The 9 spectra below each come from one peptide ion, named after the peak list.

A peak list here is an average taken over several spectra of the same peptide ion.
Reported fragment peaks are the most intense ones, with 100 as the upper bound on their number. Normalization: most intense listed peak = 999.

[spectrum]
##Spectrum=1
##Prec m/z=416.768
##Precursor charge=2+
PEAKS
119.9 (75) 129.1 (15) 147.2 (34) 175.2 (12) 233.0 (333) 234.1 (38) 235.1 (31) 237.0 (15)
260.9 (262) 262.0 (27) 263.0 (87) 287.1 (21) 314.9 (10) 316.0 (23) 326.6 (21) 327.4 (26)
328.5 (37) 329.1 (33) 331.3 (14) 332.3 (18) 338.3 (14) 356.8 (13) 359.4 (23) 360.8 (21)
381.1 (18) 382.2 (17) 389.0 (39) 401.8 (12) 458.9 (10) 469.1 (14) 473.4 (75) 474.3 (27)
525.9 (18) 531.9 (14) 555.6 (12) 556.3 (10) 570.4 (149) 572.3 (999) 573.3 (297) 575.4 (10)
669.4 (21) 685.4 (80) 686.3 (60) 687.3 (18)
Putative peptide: FLVNVIK (99%)
Residues whose order the peaks leave open: V5-I6
Fragment matches:
y1 147.2
a2 233.0
b2 260.9
y3 359.4
y4 473.4
y5 572.3
b6-NH3 669.4
y6 685.4

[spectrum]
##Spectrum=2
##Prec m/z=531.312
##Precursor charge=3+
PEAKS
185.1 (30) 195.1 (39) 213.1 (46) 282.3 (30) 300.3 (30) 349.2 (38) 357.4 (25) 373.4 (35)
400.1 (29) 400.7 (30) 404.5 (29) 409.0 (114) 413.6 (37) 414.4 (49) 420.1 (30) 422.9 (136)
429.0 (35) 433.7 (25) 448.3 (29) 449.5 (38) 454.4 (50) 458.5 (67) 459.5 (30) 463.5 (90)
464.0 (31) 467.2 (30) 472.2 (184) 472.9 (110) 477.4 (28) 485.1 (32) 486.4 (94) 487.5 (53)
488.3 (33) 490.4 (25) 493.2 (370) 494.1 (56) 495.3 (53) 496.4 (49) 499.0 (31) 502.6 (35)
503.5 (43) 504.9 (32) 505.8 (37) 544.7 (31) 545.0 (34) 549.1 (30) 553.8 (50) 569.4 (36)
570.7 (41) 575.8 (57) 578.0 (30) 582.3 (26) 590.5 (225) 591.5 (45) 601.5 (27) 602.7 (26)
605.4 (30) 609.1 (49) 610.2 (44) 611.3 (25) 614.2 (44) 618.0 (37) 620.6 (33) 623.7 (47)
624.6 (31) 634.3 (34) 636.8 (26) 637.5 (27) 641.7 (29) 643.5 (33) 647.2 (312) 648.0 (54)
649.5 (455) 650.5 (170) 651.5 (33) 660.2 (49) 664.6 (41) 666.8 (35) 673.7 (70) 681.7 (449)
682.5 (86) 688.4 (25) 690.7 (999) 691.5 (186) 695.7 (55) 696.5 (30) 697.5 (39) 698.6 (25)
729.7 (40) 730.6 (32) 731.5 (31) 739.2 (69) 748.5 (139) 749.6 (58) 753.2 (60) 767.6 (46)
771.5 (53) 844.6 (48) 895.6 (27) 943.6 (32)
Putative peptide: DPSLRQFVYIIIK (99%)
Residues whose order the peaks leave open: I11-K13
Fragment matches:
b2 213.1
y3 373.4
b7++ 422.9
b8-H2O++ 463.5
b8++ 472.2
y4 486.4
y12+++ 493.2
b5 569.4
y9++ 590.5
y10++ 647.2
y5 649.5
y5 M+1 650.5
y11-H2O++ 681.7
y11++ 690.7
y6 748.5
y6 M+1 749.6
y7 895.6
b8 943.6

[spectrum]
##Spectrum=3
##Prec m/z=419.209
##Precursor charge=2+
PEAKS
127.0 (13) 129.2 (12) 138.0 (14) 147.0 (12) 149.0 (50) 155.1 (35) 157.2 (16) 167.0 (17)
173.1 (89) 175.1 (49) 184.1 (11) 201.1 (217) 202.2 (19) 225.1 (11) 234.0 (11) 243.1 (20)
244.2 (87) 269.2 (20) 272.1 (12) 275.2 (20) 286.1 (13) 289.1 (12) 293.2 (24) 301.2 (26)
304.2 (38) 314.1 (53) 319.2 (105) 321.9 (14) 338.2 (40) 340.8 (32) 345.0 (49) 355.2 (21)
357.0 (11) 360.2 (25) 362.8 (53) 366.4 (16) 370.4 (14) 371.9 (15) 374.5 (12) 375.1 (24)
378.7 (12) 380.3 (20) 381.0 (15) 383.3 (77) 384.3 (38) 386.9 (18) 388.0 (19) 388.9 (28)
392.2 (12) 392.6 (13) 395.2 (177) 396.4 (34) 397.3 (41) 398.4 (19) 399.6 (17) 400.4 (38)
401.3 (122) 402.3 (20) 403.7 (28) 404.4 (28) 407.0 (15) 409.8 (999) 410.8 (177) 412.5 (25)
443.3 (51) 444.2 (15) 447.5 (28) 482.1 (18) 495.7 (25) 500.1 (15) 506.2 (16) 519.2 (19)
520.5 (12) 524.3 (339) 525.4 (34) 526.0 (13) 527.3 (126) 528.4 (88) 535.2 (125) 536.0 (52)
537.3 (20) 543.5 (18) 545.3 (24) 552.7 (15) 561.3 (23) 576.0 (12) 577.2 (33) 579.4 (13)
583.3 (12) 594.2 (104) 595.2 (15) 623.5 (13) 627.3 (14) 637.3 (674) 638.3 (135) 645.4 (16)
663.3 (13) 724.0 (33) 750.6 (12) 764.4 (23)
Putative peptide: AEIEGYR (99%)
Residues whose order the peaks leave open: A1-E2
Fragment matches:
a2 173.1
y1 175.1
b2 201.1
b3 314.1
y5++ 319.2
y2 338.2
y3 395.2
y3 M+1 396.4
prec-H2O++ 409.8
b4 443.3
b4 M+1 444.2
y4 524.3
y4 M+1 525.4
y5 637.3
y5 M+1 638.3

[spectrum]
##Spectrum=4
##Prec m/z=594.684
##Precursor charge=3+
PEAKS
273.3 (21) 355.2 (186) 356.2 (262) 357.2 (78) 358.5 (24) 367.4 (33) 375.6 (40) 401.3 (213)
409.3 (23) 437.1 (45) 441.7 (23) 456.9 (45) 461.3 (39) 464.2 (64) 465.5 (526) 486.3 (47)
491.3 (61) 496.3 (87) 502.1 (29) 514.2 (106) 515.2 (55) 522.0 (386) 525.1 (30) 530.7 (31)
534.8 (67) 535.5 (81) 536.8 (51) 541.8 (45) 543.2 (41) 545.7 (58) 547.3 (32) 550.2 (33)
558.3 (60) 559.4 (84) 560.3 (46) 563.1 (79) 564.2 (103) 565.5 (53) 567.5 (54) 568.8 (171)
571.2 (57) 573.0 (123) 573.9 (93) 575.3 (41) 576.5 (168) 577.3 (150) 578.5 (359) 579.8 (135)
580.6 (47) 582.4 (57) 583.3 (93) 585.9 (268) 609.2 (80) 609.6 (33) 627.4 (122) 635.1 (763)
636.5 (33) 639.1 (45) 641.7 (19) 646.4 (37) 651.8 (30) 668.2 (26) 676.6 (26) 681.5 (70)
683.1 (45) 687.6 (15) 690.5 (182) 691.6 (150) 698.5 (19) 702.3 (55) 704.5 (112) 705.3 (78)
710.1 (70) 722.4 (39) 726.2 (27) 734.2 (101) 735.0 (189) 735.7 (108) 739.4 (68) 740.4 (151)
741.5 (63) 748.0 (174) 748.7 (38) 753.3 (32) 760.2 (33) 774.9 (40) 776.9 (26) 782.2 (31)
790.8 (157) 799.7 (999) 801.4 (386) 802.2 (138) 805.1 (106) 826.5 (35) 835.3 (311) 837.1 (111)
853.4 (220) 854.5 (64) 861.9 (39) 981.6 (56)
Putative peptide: IAESLILLKPNEVQSK (98%)
Residues whose order the peaks leave open: S4-L5, P10-E12, V13-K16
Fragment matches:
y7++ or b4 401.3
y4 461.3
y8++ 465.5
b5-H2O 496.3
b5 514.2
y9++ 522.0
y10++ 578.5
b6 627.4
y11++ 635.1
b7-H2O 722.4
y13++ 735.0
b7 740.4
b7 M+1 741.5
y14++ 799.7
y7 801.4
y15++ 835.3
b8 853.4
b8 M+1 854.5
b9 981.6

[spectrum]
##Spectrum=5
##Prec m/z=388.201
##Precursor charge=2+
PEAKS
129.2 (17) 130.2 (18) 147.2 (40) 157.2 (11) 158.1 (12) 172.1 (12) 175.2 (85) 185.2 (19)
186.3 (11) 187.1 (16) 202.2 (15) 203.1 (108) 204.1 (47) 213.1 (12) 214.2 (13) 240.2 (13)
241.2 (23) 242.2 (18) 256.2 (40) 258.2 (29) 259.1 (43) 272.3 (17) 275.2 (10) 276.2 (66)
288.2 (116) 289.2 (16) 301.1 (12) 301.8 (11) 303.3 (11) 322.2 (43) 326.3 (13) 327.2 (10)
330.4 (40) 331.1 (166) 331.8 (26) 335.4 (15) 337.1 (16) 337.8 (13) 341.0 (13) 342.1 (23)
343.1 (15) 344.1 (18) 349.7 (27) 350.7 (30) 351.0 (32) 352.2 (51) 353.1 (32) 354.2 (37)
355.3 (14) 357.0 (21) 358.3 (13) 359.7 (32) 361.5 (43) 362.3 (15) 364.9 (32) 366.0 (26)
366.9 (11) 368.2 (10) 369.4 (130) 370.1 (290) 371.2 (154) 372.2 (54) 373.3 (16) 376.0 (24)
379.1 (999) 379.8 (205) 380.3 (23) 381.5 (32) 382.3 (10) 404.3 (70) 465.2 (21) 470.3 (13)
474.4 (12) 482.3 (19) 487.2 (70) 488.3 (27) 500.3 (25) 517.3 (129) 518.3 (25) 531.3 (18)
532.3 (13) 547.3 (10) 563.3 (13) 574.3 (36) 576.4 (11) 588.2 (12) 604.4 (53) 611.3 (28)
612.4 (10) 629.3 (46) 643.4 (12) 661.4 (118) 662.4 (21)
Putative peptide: GGGSLQEK (99%)
Residues whose order the peaks leave open: none
Fragment matches:
y1 147.2
b4-H2O 241.2
y2-H2O 258.2
y2 276.2
y6++ 331.1
b5-H2O 354.2
prec-H2O++ 379.1
y3 404.3
y4 517.3
y4 M+1 518.3
y5 604.4
b7-H2O 611.3
b7-H2O M+1 612.4
b7 629.3
y6 661.4
y6 M+1 662.4

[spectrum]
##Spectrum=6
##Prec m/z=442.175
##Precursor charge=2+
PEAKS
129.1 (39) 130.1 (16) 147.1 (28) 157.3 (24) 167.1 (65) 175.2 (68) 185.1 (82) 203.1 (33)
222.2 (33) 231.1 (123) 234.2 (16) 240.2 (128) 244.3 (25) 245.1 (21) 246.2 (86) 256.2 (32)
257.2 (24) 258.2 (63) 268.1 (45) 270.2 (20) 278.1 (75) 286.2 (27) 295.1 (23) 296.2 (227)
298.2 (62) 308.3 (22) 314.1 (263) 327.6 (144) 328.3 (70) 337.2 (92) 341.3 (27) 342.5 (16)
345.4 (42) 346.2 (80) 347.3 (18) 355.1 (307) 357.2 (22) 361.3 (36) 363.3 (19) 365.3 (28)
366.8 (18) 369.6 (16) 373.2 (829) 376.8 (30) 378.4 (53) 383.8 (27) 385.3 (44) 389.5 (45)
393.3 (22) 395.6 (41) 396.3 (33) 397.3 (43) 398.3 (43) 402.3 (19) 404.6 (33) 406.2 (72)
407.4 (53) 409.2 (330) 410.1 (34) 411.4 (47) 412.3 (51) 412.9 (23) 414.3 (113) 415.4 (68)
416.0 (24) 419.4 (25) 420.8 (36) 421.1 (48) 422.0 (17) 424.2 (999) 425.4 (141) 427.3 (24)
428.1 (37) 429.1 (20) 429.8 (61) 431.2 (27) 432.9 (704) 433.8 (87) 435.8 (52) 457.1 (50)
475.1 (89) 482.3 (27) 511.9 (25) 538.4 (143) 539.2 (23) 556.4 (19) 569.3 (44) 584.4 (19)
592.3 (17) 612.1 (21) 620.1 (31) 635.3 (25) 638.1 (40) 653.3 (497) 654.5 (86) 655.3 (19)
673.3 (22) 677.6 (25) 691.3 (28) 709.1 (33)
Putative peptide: DDDEYAR (95%)
Residues whose order the peaks leave open: none
Fragment matches:
y1 175.2
a2 203.1
b2 231.1
y2 246.2
y5++ 327.6
b3 346.2
y3 409.2
y3 M+1 410.1
prec-H2O++ 432.9
b4 475.1
y4 538.4
y5 653.3
b6-H2O 691.3

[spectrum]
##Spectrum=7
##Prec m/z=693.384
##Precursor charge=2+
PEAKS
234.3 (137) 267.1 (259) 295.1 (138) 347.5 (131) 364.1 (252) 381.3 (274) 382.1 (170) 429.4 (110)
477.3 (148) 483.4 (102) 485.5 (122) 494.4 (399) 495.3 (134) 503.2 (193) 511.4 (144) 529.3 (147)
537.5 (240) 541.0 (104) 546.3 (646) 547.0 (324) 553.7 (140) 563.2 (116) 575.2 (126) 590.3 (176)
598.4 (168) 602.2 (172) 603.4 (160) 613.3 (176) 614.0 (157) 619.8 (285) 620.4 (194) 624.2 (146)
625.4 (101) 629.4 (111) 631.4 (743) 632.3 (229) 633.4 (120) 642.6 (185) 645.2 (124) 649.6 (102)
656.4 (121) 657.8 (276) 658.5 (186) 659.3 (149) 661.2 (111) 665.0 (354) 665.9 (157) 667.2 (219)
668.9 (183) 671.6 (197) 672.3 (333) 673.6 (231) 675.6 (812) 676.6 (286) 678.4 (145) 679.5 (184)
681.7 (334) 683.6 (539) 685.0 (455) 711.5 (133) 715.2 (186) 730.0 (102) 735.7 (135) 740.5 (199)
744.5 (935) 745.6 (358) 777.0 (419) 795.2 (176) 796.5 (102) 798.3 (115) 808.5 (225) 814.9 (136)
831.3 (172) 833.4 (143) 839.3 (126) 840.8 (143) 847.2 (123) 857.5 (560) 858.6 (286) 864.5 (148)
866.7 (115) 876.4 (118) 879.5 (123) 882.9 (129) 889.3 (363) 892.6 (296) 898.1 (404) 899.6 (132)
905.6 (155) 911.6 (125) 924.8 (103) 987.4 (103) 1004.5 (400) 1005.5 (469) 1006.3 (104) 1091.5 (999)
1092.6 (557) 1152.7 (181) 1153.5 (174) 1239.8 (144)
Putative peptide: FFSFILHIFSK (99%)
Residues whose order the peaks leave open: none
Fragment matches:
y2 234.3
a2 267.1
b2 295.1
b3-H2O or y3-NH3 364.1
y3 381.3
y7++ 429.4
y4-NH3 477.3
y4 494.4
y4 M+1 495.3
b4 529.3
y9++ 546.3
y5 631.4
y5 M+1 632.3
y6 744.5
y6 M+1 745.6
y7 857.5
y7 M+1 858.6
b7 892.6
y8 1004.5
b8 1005.5
y9 1091.5
y9 M+1 1092.6
b9 1152.7
b10 1239.8

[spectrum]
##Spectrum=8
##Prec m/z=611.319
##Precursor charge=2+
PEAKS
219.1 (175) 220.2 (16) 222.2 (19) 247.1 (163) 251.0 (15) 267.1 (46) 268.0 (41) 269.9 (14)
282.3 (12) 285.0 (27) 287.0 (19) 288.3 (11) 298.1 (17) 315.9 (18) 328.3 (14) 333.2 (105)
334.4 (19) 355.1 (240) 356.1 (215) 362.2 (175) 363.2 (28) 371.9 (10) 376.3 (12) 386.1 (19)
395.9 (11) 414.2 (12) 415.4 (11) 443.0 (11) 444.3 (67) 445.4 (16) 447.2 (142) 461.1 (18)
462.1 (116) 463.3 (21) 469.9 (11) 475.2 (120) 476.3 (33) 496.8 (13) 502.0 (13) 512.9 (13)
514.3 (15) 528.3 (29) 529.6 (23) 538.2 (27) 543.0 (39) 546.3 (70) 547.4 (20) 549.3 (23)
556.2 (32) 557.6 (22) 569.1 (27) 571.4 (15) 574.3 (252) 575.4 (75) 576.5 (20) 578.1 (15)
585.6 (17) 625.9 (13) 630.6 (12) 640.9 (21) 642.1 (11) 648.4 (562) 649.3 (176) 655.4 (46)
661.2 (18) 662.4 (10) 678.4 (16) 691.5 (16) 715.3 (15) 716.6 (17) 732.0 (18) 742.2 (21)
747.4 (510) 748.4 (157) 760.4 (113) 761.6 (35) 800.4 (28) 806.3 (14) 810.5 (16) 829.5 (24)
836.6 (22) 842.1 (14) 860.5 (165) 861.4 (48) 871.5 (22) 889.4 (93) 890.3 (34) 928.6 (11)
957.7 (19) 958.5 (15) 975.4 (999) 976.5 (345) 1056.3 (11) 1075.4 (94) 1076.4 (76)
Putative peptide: FVDIVWEWK (99%)
Residues whose order the peaks leave open: F1-V2
Fragment matches:
a2 219.1
b2 247.1
y2 333.2
b3 362.2
b3 M+1 363.2
y3-H2O 444.3
y3-H2O M+1 445.4
a4 447.2
y3 462.1
y3 M+1 463.3
b4 475.2
b4 M+1 476.3
a5 546.3
b5-H2O 556.2
b5 574.3
b5 M+1 575.4
y4 648.4
y4 M+1 649.3
y5 747.4
y5 M+1 748.4
b6 760.4
b6 M+1 761.6
y6 860.5
b7-H2O 871.5
b7 889.4
b7 M+1 890.3
y7 975.4
y7 M+1 976.5
b8 1075.4
b8 M+1 1076.4

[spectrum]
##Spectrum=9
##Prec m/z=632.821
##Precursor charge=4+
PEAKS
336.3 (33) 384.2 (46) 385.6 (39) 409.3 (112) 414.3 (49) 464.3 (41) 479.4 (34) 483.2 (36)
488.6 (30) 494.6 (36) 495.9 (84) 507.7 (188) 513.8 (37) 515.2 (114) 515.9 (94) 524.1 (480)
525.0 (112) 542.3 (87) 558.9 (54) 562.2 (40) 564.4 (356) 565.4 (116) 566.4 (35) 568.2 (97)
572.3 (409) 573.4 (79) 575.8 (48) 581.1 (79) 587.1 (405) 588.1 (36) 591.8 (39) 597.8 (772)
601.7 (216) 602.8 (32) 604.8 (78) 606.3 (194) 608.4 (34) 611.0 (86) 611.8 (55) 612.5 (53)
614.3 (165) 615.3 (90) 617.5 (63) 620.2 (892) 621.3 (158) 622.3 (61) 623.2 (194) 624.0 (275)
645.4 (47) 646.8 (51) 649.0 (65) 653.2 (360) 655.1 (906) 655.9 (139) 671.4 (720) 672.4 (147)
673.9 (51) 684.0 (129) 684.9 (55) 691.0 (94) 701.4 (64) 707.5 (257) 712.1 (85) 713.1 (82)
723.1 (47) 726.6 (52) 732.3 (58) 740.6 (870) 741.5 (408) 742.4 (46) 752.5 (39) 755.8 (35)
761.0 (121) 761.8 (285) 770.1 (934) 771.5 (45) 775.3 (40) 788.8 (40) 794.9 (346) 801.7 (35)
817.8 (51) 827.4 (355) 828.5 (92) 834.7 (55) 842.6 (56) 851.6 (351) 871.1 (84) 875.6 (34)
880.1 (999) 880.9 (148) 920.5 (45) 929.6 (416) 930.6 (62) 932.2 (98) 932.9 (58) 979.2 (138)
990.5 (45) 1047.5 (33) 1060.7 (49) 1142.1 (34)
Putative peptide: HM[Oxidation]LTGGSNIRPEATGYGVVYYVK (99%)
Residues whose order the peaks leave open: H1-R10, P11-E12
Fragment matches:
y3 409.3
y8++ 495.9
b10++ 542.3
b16+++ 568.2
y4 572.3
y4 M+1 573.4
b17+++ 587.1
b18+++ 620.2
b19+++ or y5-H2O 653.2
b12++ 655.1
y5 671.4
y5 M+1 672.4
b13++ 691.0
b20+++ 707.5
b15-H2O++ 761.0
b15++ 770.1
b22+++ 794.9
y7 827.4
y7 M+1 828.5
b16++ 851.6
b17-H2O++ 871.1
b17++ 880.1
b18++ 929.6
b19++ 979.2
y8 990.5
y9 1047.5
b21++ 1142.1

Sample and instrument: The specimen is from Schizosaccharomyces pombe. The experiment used CID for fragmentation. Fragment masses are of low resolution, good to about 0.5 m/z.